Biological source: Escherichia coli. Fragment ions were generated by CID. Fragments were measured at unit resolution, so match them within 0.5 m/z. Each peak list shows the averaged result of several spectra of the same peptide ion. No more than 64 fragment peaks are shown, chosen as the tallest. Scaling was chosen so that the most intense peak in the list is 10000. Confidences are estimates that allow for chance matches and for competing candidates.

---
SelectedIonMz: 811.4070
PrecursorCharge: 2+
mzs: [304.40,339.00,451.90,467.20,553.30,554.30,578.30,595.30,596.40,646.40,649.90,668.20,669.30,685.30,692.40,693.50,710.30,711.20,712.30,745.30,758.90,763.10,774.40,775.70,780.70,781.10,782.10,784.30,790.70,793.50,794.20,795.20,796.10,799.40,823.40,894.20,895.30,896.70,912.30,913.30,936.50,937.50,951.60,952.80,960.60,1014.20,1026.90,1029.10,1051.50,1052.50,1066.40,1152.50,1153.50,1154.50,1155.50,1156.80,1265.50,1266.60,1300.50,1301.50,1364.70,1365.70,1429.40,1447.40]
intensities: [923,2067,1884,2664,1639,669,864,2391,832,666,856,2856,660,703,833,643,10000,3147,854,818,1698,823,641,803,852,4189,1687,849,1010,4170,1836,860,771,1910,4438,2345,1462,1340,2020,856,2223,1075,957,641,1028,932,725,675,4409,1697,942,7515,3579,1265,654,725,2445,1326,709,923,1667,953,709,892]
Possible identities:
* EQVITDILDQYER (confidence 0.99)
Modifications: none
Molecular formula: C70H112N18O26
Monoisotopic mass: 1620.7995 Da
From protein: High-affinity choline transport protein (betT, P0ABC9)
Protein positions: 644-656
Fragment assignments:
- y3, 467.20
- b5-H2O, 553.30
- y4, 595.30
- y4 13C, 596.40
- y5, 710.30
- y5 13C, 711.20
- b7, 799.40
- y6, 823.40
- y7, 936.50
- y7 13C, 937.50
- y8, 1051.50
- y8 13C, 1052.50
- y9, 1152.50
- y9 13C, 1153.50
- y10, 1265.50
- y10 13C, 1266.60
- b11-H2O, 1300.50
- y11, 1364.70
- y11 13C, 1365.70